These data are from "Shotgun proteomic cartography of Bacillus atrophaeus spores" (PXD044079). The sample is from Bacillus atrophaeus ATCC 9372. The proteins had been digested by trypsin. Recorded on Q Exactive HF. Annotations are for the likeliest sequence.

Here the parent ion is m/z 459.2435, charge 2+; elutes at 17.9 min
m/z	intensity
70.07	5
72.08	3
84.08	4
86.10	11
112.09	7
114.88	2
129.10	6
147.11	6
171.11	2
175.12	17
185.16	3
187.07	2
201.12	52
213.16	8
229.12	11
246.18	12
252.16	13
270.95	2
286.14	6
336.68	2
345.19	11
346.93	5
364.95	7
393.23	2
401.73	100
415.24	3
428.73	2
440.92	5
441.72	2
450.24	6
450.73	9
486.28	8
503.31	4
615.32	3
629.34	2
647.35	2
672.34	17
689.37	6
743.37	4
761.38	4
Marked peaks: 175.12: y1 +R; 503.31: y4 +ATR; 252.16: y4++; 689.37: y6 +GE; 345.19: y6++; 401.73: y7++ +L; 229.12: b2 +DL; 286.14: b3 +G; 743.37: b7; 415.24: y3-NH3; 486.28: y4-NH3; 615.32: y5-NH3; 672.34: y6-NH3; 336.68: y6-NH3++; 201.12: a2; 450.24: precursor-H2O++; 450.73: precursor-NH3++; 171.11: internal LG; 187.07: internal GE; 86.10: Imm-L/I; 112.09: Imm-R-NH3
Peptide matches:
1. DLGEATRR (confidence 98%)
Modified residues: none | Molecular formula: C36H64N14O14 | Share of listed intensity explained: 78% | Bonds covered: 5 of 7 | Measured neutral mass: 916.472 Da | Residues whose order the peaks leave open: A5-R7